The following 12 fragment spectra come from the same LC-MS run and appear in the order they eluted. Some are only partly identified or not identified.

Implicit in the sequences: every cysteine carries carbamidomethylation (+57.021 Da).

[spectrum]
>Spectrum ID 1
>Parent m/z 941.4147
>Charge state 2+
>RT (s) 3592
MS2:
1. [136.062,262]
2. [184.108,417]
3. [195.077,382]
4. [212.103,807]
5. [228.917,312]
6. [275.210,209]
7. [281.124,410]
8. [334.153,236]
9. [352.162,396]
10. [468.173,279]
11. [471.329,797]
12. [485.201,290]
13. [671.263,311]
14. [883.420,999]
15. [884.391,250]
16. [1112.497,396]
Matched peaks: 275.210 [y2] | 471.329 [y4] | 883.420 [y8] | 1112.497 [y10] | 212.103 [b2] | 485.201 [b5] | 671.263 [b7] | 195.077 [b2-17] | 281.124 [b3-18] | 352.162 [b4-18] | 468.173 [b5-17] | 184.108 [a2]
Top candidate: NPSADADVNDTGSS[Phospho]PVKK
Match confidence: 80%
Lower-ranked matches: NPSADADVNDTGS[Phospho]SPVKK - 10%
The fragments leave the site open.

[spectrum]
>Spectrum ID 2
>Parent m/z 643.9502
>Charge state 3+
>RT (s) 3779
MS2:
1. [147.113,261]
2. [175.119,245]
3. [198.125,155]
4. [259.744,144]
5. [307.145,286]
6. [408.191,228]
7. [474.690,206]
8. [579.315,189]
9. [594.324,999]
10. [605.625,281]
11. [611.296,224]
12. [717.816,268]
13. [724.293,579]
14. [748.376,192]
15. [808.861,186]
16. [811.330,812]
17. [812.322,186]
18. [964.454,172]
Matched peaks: 147.113 [y1] | 307.145 [y2] | 408.191 [y3] | 724.293 [y7] | 811.330 [y8] | 474.690 [y9^2] | 717.816 [y14^2] | 198.125 [b2-98] | 964.454 [b9-18] | 611.296 [p-98^3]
Top candidate: KS[Phospho]SLSQIASHSGGSDTCK
Match confidence: 60%
Lower-ranked matches: KSS[Phospho]LSQIASHSGGSDTCK - 20%; KSSLS[Phospho]QIASHSGGSDTCK - 5%
The fragments leave the site open.

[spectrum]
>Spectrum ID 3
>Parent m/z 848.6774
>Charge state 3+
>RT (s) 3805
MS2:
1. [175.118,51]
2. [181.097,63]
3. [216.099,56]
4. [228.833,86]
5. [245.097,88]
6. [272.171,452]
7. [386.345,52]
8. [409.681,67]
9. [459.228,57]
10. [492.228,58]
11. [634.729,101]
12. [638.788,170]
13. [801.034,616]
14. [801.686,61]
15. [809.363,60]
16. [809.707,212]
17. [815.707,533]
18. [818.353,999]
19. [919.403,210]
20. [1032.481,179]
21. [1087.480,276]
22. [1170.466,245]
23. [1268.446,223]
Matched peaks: 492.228 [y4] | 818.353 [y8] | 409.681 [y8^2] | 919.403 [y9] | 1032.481 [y10] | 638.788 [y12^2] | 1268.446 [b10] | 634.729 [b10^2] | 1170.466 [b10-98] | 245.097 [PM[Oxidation] internal] | 459.228 [PM[Oxidation]LT internal]
Top candidate: KRNS[Phospho]NENDDDPM[Oxidation]LTPGGDDTEK
Match confidence: 60%

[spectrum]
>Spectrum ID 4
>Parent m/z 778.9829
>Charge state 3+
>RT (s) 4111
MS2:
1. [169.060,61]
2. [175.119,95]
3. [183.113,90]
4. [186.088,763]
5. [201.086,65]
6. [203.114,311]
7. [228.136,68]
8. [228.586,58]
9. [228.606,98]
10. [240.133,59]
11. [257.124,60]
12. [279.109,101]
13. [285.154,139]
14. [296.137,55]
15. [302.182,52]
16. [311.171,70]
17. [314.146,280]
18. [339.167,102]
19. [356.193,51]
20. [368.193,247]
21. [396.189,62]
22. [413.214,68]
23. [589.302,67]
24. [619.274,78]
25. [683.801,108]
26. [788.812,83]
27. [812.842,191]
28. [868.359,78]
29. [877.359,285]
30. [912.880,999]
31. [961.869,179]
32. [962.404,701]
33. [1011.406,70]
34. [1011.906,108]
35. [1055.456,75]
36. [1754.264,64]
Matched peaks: 175.119 [y1] | 589.302 [y4] | 961.869 [y15^2] | 1011.406 [y16^2] | 186.088 [b3] | 314.146 [b4] | 413.214 [b5] | 619.274 [y10-98^2] | 683.801 [y11-98^2] | 812.842 [y13-98^2] | 877.359 [y14-98^2] | 912.880 [y15-98^2] | 296.137 [b4-18] | 396.189 [b5-17] | 201.086 [AE internal] | 228.136 [QV internal] | 257.124 [AGQ internal] | 285.154 [GQV internal] | 356.193 [AGQV internal] | 1011.906 [y16^2 isotope]
Top candidate: GAGQVAEEEEGS[Phospho]ETYEERER
Match confidence: 60%
Lower-ranked matches: GAGQVAEEEEGSET[Phospho]YEERER - 30%
The fragments leave the site open.

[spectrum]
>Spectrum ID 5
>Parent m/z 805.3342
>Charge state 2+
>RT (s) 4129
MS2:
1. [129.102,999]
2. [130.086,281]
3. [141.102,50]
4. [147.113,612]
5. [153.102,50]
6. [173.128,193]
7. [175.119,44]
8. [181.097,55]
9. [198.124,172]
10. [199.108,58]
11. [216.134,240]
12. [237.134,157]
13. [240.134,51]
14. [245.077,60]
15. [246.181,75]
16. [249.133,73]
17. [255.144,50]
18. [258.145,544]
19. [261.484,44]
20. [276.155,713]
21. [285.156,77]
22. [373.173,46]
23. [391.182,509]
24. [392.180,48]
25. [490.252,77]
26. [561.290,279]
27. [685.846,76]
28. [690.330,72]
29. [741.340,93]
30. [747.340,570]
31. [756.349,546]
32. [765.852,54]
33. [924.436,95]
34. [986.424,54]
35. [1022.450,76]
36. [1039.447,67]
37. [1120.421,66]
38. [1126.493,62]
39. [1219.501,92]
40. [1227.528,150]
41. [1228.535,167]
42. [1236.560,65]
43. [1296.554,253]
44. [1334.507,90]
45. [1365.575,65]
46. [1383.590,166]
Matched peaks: 147.113 [y1] | 276.155 [y2] | 391.182 [y3] | 490.252 [y4] | 561.290 [y5] | 690.330 [y6] | 924.436 [y8] | 1039.447 [y9] | 1126.493 [y10] | 1227.528 [y11] | 216.134 [b2] | 1120.421 [b10] | 1219.501 [b11] | 1334.507 [b12] | 129.102 [y1-18] | 130.086 [y1-17] | 258.145 [y2-18] | 373.173 [y3-18] | 1296.554 [y12-98] | 1383.590 [y13-98] | 198.124 [b2-18] | 199.108 [b2-17] | 285.156 [b3-98] | 1022.450 [b10-98] | 1365.575 [b13-98] | 756.349 [p-98^2] | 245.077 [DE internal] | 1228.535 [y11 isotope]
Top candidate: KSS[Phospho]TSDSFEAVDEK
Match confidence: 90%
Formula: C63H101N16O31P | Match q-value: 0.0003

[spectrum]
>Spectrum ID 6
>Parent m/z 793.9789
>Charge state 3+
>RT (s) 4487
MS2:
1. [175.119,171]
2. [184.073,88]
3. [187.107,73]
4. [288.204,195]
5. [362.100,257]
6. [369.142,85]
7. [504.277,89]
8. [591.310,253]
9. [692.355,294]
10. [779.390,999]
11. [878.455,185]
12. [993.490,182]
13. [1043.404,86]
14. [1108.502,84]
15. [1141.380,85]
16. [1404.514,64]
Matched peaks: 175.119 [y1] | 288.204 [y2] | 504.277 [y4] | 591.310 [y5] | 692.355 [y6] | 779.390 [y7] | 878.455 [y8] | 993.490 [y9] | 1108.502 [y10] | 1141.380 [b10] | 1043.404 [b10-98] | 187.107 [VS internal] | 362.100 [MDD internal]
Top candidate: GDTENRS[Phospho]DGEMDDVSTSSEIR
Match confidence: 60%
Lower-ranked matches: GDT[Phospho]ENRSDGEMDDVSTSSEIR - 35%
The fragments leave the site open.

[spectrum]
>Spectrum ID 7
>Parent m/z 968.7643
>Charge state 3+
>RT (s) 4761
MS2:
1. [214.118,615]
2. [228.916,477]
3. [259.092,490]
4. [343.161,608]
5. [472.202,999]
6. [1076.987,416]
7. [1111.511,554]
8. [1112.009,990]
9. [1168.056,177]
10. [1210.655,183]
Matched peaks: 1210.655 [y11] | 214.118 [b2] | 343.161 [b3] | 472.202 [b4] | 1111.511 [y20-98^2] | 1168.056 [y21-98^2] | 259.092 [EE internal] | 1112.009 [y20-98^2 isotope]
Top candidate: NVEEIPS[Phospho]NDEDDEKGPLTPRPESEK
Match confidence: 50%
Lower-ranked matches: NVEEIPSNDEDDEKGPLT[Phospho]PRPESEK - 5%
The fragments leave the site open.

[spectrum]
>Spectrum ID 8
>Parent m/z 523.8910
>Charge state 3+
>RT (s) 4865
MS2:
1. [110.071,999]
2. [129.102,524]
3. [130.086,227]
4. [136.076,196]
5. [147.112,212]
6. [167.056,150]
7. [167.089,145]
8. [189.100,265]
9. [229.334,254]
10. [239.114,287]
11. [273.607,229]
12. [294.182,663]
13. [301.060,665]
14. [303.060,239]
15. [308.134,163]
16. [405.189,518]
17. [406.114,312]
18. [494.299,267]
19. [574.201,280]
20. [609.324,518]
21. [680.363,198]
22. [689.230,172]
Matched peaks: 147.112 [y1] | 294.182 [y2] | 494.299 [y4] | 609.324 [y5] | 680.363 [y6] | 239.114 [b2] | 406.114 [b3] | 574.201 [b5] | 689.230 [b6] | 129.102 [y1-18] | 130.086 [y1-17] | 308.134 [b3-98] | 405.189 [b4-98] | 110.071 [immonium H]
Top candidate: HTS[Phospho]PADSNADSLFK
Match confidence: 98%
Formula: C63H97N18O27P | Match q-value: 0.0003

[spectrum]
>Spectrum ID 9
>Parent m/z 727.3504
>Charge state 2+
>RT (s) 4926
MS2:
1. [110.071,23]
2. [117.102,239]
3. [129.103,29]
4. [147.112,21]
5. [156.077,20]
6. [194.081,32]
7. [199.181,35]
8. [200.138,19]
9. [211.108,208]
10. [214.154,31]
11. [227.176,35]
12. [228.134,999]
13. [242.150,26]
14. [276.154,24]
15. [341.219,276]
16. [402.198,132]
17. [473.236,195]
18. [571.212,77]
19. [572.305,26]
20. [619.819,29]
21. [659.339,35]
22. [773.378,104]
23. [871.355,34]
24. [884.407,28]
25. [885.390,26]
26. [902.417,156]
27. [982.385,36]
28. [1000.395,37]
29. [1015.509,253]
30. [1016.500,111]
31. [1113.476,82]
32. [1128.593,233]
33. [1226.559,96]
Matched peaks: 147.112 [y1] | 276.154 [y2] | 571.212 [y5] | 871.355 [y8] | 1000.395 [y9] | 1113.476 [y10] | 1226.559 [y11] | 228.134 [b2] | 341.219 [b3] | 129.103 [y1-18] | 402.198 [y4-98] | 473.236 [y5-98] | 572.305 [y6-98] | 659.339 [y7-98] | 773.378 [y8-98] | 902.417 [y9-98] | 982.385 [y9-18] | 1015.509 [y10-98] | 1128.593 [y11-98] | 211.108 [b2-17] | 200.138 [a2] | 199.181 [IL-28 internal] | 214.154 [QI-28 internal] | 227.176 [IL internal] | 242.150 [QI internal]
Top candidate: VQILENSVAGS[Phospho]EK
Match confidence: 99%
Formula: C58H101N16O25P | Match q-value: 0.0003

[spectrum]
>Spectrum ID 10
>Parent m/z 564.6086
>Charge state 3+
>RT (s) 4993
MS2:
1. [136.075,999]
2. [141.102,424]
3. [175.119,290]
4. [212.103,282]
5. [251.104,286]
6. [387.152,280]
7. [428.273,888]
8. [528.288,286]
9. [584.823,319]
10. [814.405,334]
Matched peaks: 175.119 [y1] | 428.273 [y3] | 814.405 [y7] | 528.288 [y9^2] | 584.823 [y10^2] | 212.103 [b3-98] | 387.152 [PSSD internal]
Top candidate: AAS[Phospho]VDLLQPSSDPRR
Match confidence: 90%
Formula: C67H115N22O27P | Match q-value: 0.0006

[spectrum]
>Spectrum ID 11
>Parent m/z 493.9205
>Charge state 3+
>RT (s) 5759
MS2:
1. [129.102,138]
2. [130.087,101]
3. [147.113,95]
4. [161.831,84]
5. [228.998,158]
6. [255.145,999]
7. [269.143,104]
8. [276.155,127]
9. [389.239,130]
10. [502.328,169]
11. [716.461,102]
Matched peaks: 147.113 [y1] | 276.155 [y2] | 389.239 [y3] | 502.328 [y4] | 716.461 [y6] | 129.102 [y1-18] | 130.087 [y1-17] | 269.143 [b5-98^2]
Top candidate: RDVS[Phospho]PETLLIEK
Match confidence: 98%
Formula: C61H107N16O24P | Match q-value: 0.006

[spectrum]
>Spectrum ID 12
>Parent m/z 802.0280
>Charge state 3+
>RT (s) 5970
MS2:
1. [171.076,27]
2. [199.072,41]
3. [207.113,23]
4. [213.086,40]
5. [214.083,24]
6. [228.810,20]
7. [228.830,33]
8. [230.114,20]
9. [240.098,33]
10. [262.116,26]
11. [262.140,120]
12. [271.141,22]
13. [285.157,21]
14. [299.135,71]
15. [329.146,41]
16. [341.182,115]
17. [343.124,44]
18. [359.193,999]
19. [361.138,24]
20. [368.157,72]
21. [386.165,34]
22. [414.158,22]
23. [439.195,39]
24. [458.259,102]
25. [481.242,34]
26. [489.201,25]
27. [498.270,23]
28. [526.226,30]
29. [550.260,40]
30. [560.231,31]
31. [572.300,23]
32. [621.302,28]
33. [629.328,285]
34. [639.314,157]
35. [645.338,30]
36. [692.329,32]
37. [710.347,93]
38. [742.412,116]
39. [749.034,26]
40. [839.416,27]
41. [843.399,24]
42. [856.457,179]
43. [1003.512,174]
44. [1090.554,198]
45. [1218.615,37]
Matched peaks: 262.140 [y2] | 359.193 [y3] | 458.259 [y4] | 572.300 [y5] | 629.328 [y6] | 742.412 [y7] | 856.457 [y8] | 1003.512 [y9] | 1090.554 [y10] | 1218.615 [y11] | 341.182 [y3-18] | 839.416 [y8-17] | 329.146 [b4-18] | 213.086 [PD internal] | 230.114 [TQ internal] | 271.141 [GNV internal] | 285.157 [NLG internal] | 361.138 [SGSE internal]
Top candidate: ASSTQS[Phospho]LASGSEQSFNLGNVPDK
Match confidence: 20%
Lower-ranked matches: ASS[Phospho]TQSLASGSEQSFNLGNVPDK - 15%; ASSTQSLAS[Phospho]GSEQSFNLGNVPDK - 15%; AS[Phospho]STQSLASGSEQSFNLGNVPDK - 15%
The fragments leave the site open.

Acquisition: The sample material stems from Caenorhabditis elegans. Experimental condition: material: whole animals, neuronal proteins labelled by TurboID; genotype: pan-neuronal pkc-1(A160E) gain of function; pan-neuronal TurboID; time: young adult; extract: streptavidin-enriched proteins, phosphopeptides. Enzyme: trypsin. Fragmentation was carried out by HCD, with Q Exactive HF as the instrument.